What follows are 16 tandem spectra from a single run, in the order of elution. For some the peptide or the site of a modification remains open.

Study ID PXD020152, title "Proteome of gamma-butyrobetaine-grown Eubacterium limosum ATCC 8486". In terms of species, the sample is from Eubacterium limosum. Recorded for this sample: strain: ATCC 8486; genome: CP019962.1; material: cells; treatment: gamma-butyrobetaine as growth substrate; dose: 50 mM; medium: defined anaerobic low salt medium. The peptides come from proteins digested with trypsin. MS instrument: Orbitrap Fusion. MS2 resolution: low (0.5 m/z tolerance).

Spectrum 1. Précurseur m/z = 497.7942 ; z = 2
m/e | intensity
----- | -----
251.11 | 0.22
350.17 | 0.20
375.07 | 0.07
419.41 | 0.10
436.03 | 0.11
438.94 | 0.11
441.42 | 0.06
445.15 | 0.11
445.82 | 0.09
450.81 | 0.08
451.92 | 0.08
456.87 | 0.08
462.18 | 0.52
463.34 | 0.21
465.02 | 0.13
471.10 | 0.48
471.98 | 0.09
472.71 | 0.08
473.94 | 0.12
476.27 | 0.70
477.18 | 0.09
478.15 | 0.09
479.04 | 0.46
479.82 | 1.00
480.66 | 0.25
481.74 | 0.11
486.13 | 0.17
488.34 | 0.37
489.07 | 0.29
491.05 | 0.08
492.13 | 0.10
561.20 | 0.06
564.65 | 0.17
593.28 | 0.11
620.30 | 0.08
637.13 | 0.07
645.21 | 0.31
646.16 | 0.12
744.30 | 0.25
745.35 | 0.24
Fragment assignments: 645.21 -> y(6), 744.30 -> y(7), 441.42 -> y(8)^2+, 251.11 -> b(2), 350.17 -> b(3), 445.15 -> b(4)-18, 488.34 -> precursor-18^2+, 646.16 -> y(6) isotope
Rank 1: LHVIVSGNR
How sure: high, 99%
Theoretical neutral mass: 993.5720 Da | Matched intensity: 20%

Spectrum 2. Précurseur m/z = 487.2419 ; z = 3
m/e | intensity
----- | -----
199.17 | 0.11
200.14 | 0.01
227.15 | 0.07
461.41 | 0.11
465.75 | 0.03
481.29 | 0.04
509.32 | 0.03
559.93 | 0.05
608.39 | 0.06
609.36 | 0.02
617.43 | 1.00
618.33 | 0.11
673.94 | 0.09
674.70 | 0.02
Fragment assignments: 465.75 -> y(8)^2+, 509.32 -> y(9)^2+, 559.93 -> y(10)^2+, 617.43 -> y(11)^2+, 673.94 -> y(12)^2+, 227.15 -> b(2), 608.39 -> y(11)-18^2+, 199.17 -> a(2), 481.29 -> precursor-18^3+
Rank 1: IIDTSPDSEHFAK
How sure: fairly high, 90%
Theoretical neutral mass: 1458.6991 Da | Matched intensity: 84% | From protein: Glycerol kinase (glpK, A0AAC9W3D5)

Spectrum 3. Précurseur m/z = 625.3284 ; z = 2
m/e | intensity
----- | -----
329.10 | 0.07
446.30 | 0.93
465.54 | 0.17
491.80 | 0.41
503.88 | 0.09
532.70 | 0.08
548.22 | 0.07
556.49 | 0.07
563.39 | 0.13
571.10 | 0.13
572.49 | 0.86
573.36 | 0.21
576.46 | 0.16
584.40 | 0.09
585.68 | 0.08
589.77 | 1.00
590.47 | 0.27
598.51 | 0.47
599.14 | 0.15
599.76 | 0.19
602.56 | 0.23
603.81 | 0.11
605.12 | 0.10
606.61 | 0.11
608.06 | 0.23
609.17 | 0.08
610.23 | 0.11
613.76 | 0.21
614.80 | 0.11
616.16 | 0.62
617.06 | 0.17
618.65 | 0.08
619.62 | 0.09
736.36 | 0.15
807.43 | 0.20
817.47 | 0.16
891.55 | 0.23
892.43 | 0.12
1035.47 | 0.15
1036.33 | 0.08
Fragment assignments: 608.06 -> y(6), 736.36 -> y(7), 807.43 -> y(8), 1035.47 -> y(10), 616.16 -> precursor-18^2+, 609.17 -> y(6) isotope, 1036.33 -> y(10) isotope
Rank 1: ITDLAQAM(ox)GVSK
How sure: fairly high, 90%
Theoretical neutral mass: 1248.6384 Da | Matched intensity: 17%

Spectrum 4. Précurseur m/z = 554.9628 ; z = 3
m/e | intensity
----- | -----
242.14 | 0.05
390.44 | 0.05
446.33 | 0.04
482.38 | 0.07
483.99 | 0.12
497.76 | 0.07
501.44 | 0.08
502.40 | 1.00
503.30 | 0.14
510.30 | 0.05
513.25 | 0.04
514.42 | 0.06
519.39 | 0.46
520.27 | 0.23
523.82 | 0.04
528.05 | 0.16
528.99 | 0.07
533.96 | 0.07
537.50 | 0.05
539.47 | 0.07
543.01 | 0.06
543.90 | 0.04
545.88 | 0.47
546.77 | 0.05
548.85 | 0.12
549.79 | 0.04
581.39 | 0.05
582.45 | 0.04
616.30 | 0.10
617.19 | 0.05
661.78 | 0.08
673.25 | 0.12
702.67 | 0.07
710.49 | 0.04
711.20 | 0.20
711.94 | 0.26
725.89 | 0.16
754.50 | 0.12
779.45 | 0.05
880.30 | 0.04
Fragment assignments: 446.33 -> y(4), 616.30 -> y(6), 497.76 -> y(9)^2+, 711.20 -> y(14)^2+, 242.14 -> b(2), 617.19 -> y(6) isotope
Rank 1: IKPGSADQSYGIEVAK
How sure: fairly high, 90%
Theoretical neutral mass: 1661.8625 Da | Matched intensity: 10% | From protein: DNA mismatch repair protein MutS (mutS, A0AAC9QX20)

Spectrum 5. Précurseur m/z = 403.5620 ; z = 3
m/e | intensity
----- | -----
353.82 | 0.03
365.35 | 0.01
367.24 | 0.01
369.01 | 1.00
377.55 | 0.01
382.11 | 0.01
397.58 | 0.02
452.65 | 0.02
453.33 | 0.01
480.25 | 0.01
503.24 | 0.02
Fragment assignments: no assignments
Rank 1: no confident match

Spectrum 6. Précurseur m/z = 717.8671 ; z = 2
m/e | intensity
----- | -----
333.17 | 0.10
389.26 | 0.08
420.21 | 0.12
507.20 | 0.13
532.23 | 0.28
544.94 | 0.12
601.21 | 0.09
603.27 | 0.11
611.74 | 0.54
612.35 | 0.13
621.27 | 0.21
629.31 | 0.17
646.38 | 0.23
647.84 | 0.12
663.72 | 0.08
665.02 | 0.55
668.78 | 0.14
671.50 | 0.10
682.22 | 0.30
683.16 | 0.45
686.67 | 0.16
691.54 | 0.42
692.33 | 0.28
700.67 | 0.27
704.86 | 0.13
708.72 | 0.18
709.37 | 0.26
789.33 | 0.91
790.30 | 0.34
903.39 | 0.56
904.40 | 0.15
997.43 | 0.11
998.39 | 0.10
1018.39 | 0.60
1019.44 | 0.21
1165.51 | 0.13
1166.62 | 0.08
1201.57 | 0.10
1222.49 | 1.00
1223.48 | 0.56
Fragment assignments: 333.17 -> y(3), 420.21 -> y(4), 507.20 -> y(5), 621.27 -> y(6), 692.33 -> y(7), 789.33 -> y(8), 903.39 -> y(9), 1018.39 -> y(10), 1165.51 -> y(11), 1222.49 -> y(12), 611.74 -> y(12)^2+, 668.78 -> y(13)^2+, 532.23 -> b(5), 646.38 -> b(6), 1201.57 -> b(12), 603.27 -> y(6)-18, 629.31 -> b(6)-17, 997.43 -> b(10)-18, 389.26 -> a(4), 708.72 -> precursor-18^2+, 790.30 -> y(8) isotope, 904.40 -> y(9) isotope, 1019.44 -> y(10) isotope, 1166.62 -> y(11) isotope, 1223.48 -> y(12) isotope
Rank 1: VIGFDNPANSSVSK
How sure: high, 99%
Theoretical neutral mass: 1433.7151 Da | Matched intensity: 69% | From protein: Aspartate carbamoyltransferase (pyrB, A0AAC9W2I9)

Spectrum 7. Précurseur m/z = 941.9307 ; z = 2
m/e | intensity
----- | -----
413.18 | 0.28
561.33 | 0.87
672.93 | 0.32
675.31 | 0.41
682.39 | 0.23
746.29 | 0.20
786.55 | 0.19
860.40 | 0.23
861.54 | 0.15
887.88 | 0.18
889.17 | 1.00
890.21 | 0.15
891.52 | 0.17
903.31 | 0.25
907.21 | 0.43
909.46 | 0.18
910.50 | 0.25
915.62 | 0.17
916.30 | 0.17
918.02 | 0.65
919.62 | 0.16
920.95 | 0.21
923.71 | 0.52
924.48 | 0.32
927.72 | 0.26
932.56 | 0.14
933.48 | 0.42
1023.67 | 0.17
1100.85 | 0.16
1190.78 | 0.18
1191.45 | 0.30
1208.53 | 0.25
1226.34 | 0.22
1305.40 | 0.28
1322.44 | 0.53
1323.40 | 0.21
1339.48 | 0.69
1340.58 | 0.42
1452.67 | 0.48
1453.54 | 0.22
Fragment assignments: 561.33 -> y(5), 675.31 -> y(6), 746.29 -> y(7), 1339.48 -> y(12), 1452.67 -> y(13), 1208.53 -> b(11), 1322.44 -> b(12), 413.18 -> b(4)-18, 1191.45 -> b(11)-17, 860.40 -> y(8) or b(8), 1323.40 -> b(12) isotope, 1340.58 -> y(12) isotope, 1453.54 -> y(13) isotope
Rank 1: ETTVINDSYNANPDAMK
How sure: fairly high, 90%
Theoretical neutral mass: 1881.8415 Da | Matched intensity: 40% | From protein: UDP-N-acetylmuramoyl-tripeptide--D-alanyl-D-alanine ligase (murF, A0ABT5ULY1)

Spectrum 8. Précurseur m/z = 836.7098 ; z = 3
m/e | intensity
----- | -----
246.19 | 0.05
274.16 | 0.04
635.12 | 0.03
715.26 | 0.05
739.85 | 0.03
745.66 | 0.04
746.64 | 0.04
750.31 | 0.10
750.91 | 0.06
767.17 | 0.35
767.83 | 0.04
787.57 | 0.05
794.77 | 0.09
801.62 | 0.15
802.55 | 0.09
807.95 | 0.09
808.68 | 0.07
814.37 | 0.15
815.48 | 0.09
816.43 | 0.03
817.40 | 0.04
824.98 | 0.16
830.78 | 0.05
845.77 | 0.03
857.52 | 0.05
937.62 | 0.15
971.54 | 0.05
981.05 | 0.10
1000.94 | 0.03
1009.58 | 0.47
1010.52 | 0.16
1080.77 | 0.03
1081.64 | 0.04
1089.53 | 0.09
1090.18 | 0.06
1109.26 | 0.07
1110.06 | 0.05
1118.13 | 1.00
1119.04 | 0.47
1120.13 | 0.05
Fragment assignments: 750.31 -> y(14)^2+, 807.95 -> y(15)^2+, 857.52 -> y(16)^2+, 937.62 -> y(17)^2+, 981.05 -> y(18)^2+, 1009.58 -> y(19)^2+, 1089.53 -> y(20)^2+, 1118.13 -> y(21)^2+, 274.16 -> b(2), 767.17 -> a(7), 830.78 -> precursor-18^3+
Rank 1: C(cam)IGC(cam)GSC(cam)VDAC(cam)QSHATGVLTLNK
How sure: fairly high, 90%
Theoretical neutral mass: 2507.1025 Da | Matched intensity: 52%

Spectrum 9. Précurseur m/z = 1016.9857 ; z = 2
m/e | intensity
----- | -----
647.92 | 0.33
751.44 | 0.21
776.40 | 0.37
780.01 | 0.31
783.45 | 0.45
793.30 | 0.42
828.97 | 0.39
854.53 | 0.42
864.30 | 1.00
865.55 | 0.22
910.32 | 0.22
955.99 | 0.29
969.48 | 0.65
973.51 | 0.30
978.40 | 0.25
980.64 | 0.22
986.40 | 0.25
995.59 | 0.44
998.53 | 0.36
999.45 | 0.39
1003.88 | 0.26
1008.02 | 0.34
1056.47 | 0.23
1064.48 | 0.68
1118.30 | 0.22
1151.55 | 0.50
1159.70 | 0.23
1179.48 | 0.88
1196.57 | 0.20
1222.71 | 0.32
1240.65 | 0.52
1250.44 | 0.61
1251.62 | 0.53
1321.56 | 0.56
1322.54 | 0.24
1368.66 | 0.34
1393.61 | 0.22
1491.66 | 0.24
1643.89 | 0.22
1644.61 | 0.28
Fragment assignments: 793.30 -> y(7), 864.30 -> y(8), 1064.48 -> y(10), 1179.48 -> y(11), 1250.44 -> y(12), 1321.56 -> y(13), 783.45 -> b(9), 854.53 -> b(10), 969.48 -> b(11), 1056.47 -> b(12), 1240.65 -> b(14), 1368.66 -> b(15), 1643.89 -> b(17), 1151.55 -> b(13)-18, 1008.02 -> precursor-18^2+, 1251.62 -> y(12) isotope, 1322.54 -> y(13) isotope
Rank 1: AGIAAEQAAADSIAQQM(ox)GGEK
How sure: fairly high, 90%
Theoretical neutral mass: 2031.9531 Da | Matched intensity: 57% | From protein: Peptidoglycan DD-metalloendopeptidase family protein (B2M23_00220, A0AAC9QQD0)

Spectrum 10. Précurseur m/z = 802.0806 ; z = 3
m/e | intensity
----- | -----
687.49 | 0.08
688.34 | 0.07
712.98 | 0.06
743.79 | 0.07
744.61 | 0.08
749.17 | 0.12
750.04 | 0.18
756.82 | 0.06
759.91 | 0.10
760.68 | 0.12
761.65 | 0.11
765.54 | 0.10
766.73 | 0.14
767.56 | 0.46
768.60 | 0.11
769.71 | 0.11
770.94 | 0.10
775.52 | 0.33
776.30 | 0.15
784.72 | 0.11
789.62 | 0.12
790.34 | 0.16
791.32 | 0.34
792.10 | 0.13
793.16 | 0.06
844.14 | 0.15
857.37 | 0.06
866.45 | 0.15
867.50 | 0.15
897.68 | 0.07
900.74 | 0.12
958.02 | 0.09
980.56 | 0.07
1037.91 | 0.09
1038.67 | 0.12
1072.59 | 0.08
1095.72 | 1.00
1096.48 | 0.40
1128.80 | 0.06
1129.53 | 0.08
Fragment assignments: 857.37 -> y(8), 687.49 -> y(13)^2+, 743.79 -> y(14)^2+, 844.14 -> y(16)^2+, 900.74 -> y(17)^2+, 958.02 -> y(18)^2+, 1037.91 -> y(19)^2+, 1095.72 -> y(20)^2+, 765.54 -> b(14)-18^2+
Rank 1: TLDC(cam)DLSILTMGVKPESGLAQR
How sure: fairly high, 90%
Theoretical neutral mass: 2403.2138 Da | Matched intensity: 29%

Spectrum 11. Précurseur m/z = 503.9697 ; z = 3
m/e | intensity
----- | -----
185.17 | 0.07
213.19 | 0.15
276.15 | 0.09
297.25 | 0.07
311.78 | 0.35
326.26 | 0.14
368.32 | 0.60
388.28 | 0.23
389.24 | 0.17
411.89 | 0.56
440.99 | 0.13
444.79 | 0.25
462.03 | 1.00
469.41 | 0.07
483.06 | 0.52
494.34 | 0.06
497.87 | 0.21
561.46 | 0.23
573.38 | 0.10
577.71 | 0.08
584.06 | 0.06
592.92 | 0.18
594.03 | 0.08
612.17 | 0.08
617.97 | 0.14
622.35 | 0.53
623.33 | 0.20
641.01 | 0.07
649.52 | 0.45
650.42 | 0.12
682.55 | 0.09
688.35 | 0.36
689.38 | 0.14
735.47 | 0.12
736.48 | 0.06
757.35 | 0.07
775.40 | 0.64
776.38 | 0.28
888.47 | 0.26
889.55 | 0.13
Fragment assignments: 276.15 -> y(2), 389.24 -> y(3), 573.38 -> y(5), 688.35 -> y(6), 775.40 -> y(7), 388.28 -> y(7)^2+, 888.47 -> y(8), 444.79 -> y(8)^2+, 592.92 -> y(11)^2+, 649.52 -> y(12)^2+, 213.19 -> b(2), 326.26 -> b(3), 494.34 -> b(5), 622.35 -> b(6), 311.78 -> b(6)^2+, 735.47 -> b(7), 368.32 -> b(7)^2+, 411.89 -> b(8)^2+, 469.41 -> b(9)^2+, 561.46 -> b(11)^2+, 617.97 -> b(12)^2+, 682.55 -> b(13)^2+, 757.35 -> y(7)-18, 584.06 -> y(11)-18^2+, 185.17 -> a(2), 623.33 -> b(6) isotope, 689.38 -> y(6) isotope, 736.48 -> b(7) isotope, 776.38 -> y(7) isotope, 889.55 -> y(8) isotope
Rank 1: IVIPAQISDALLEK
How sure: high, 99%
Theoretical neutral mass: 1508.8814 Da | Matched intensity: 74% | From protein: D-alanine--D-alanine ligase (ddl, A0A6N2Z8H5)

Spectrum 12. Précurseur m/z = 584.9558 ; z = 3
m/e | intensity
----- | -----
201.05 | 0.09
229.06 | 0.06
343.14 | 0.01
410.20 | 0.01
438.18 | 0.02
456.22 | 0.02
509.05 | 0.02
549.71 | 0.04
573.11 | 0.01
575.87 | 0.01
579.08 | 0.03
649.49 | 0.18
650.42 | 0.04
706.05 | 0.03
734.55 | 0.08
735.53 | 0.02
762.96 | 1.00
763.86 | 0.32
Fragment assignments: 649.49 -> y(10)^2+, 706.05 -> y(11)^2+, 734.55 -> y(12)^2+, 762.96 -> y(13)^2+, 229.06 -> b(2), 343.14 -> b(4), 456.22 -> b(5), 201.05 -> a(2), 579.08 -> precursor-18^3+
Rank 1: DLGGIEEAYEEMLKR
How sure: fairly high, 90%
Theoretical neutral mass: 1751.8400 Da | Matched intensity: 75% | From protein: Phosphoribosylaminoimidazole-succinocarboxamide synthase (purC, A0AAC9QVI7)

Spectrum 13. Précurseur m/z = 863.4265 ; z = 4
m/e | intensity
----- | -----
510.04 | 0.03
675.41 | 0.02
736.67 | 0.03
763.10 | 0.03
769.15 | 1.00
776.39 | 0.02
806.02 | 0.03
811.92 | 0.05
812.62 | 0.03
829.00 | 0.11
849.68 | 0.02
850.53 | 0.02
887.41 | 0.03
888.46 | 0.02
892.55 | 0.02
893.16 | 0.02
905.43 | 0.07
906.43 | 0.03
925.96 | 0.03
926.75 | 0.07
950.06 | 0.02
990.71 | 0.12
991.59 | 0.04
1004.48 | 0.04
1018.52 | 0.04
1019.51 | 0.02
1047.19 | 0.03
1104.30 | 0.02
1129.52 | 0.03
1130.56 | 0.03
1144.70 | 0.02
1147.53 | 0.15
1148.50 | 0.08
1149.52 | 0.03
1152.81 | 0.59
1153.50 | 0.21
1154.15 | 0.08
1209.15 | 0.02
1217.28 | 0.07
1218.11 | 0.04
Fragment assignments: 925.96 -> y(16)^2+, 990.71 -> y(17)^2+, 1152.81 -> y(20)^2+, 769.15 -> y(20)^3+, 1217.28 -> y(21)^2+, 675.41 -> b(6), 776.39 -> b(7), 905.43 -> b(8), 1018.52 -> b(9), 1147.53 -> b(10), 1129.52 -> b(10)-18, 906.43 -> b(8) isotope, 1019.51 -> b(9) isotope, 1148.50 -> b(10) isotope
Rank 1: QAQIYATEIEPNLEDGNYLAFAHGFNIHFK
How sure: fairly high, 90%
Theoretical neutral mass: 3449.6681 Da | Matched intensity: 67% | From protein: Ketol-acid reductoisomerase (NADP(+)) (ilvC, A0A0U3G7G1)

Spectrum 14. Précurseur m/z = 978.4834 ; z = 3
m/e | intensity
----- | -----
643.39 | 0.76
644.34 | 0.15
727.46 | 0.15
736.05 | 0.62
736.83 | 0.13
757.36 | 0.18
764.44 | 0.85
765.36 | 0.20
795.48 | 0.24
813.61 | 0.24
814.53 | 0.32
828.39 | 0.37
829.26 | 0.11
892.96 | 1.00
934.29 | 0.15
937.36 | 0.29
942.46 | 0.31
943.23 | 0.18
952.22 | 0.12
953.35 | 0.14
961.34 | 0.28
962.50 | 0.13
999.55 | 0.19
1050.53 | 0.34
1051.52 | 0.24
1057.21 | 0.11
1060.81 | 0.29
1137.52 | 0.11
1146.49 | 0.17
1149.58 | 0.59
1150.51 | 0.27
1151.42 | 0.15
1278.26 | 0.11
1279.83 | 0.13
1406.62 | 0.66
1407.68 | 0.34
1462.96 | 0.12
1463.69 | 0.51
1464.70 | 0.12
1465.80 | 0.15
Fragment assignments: 643.39 -> y(5), 757.36 -> y(6), 814.53 -> y(7), 961.34 -> y(8), 736.05 -> y(13)^2+, 764.44 -> y(14)^2+, 828.39 -> y(15)^2+, 892.96 -> y(16)^2+, 942.46 -> y(17)^2+, 1050.53 -> b(9), 1149.58 -> b(10), 1406.62 -> b(12), 1463.69 -> b(13), 1060.81 -> b(19)^2+, 1146.49 -> b(21)^2+, 937.36 -> b(8) or b(17)^2+, 644.34 -> y(5) isotope, 962.50 -> y(8) isotope, 1051.52 -> b(9) isotope, 1150.51 -> b(10) isotope, 1407.68 -> b(12) isotope, 1464.70 -> b(13) isotope
Rank 1: VIFIDEGYIVEQGPPSEVFGNPQNER
How sure: fairly high, 90%
Theoretical neutral mass: 2932.4243 Da | Matched intensity: 76%

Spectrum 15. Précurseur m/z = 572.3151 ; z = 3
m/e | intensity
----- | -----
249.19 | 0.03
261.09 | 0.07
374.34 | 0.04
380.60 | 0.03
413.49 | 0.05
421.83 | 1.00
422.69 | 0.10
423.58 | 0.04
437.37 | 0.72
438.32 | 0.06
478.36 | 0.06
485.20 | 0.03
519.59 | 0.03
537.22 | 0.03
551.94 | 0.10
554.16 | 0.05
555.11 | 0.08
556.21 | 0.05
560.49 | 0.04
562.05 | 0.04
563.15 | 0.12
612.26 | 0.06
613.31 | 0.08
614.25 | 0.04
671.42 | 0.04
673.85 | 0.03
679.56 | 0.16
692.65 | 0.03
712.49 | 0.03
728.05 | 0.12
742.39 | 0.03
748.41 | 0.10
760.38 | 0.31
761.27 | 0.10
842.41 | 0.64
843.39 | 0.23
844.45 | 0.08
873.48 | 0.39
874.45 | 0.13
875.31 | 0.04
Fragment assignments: 261.09 -> y(2), 374.34 -> y(3), 842.41 -> y(7), 421.83 -> y(7)^2+, 478.36 -> y(8)^2+, 551.94 -> y(9)^2+, 613.31 -> b(6), 760.38 -> b(7), 380.60 -> b(7)^2+, 873.48 -> b(8), 437.37 -> b(8)^2+, 671.42 -> b(12)^2+, 728.05 -> b(13)^2+, 742.39 -> b(7)-18, 614.25 -> b(6) isotope, 761.27 -> b(7) isotope, 843.39 -> y(7) isotope, 874.45 -> b(8) isotope
Rank 1: VEGDLVFIPEELLNK
How sure: fairly high, 90%
Theoretical neutral mass: 1713.9189 Da | Matched intensity: 76% | From protein: Trimethylamine methyltransferase (B2M23_02255, A0AAC9QRJ9)

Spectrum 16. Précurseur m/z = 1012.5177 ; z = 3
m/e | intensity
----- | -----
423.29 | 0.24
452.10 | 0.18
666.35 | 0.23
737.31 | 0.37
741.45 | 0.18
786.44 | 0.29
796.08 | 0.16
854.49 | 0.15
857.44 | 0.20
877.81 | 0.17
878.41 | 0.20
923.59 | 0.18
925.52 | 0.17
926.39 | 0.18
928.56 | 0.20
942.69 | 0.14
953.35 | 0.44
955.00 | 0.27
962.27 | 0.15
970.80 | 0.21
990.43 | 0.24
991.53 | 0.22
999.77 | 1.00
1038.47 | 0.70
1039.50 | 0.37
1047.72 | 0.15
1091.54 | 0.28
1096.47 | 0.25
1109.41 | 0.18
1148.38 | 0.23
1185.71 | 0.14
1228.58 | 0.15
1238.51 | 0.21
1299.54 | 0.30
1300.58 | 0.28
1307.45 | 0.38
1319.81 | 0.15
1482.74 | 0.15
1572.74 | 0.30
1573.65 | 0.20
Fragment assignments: 423.29 -> y(3), 666.35 -> y(5), 737.31 -> y(6), 953.35 -> y(8), 1109.41 -> y(10), 942.69 -> y(17)^2+, 970.80 -> y(18)^2+, 999.77 -> y(19)^2+, 1148.38 -> y(22)^2+, 741.45 -> b(7), 854.49 -> b(8), 925.52 -> b(9), 1038.47 -> b(10), 928.56 -> b(18)^2+, 1185.71 -> b(24)^2+, 1307.45 -> b(26)^2+, 990.43 -> y(19)-18^2+, 955.00 -> b(19)-18^2+, 878.41 -> y(16)^2+ or b(17)^2+, 1091.54 -> y(21)^2+ or y(10)-18, 1039.50 -> b(10) isotope
Rank 1: DIAVNDIIAIGGQEFVVTAVGSEANETFR
How sure: fairly high, 90%
Theoretical neutral mass: 3034.5247 Da | Matched intensity: 62% | From protein: PTS glucitol/sorbitol transporter subunit IIA (B2M23_04060, A0A0U2MC79)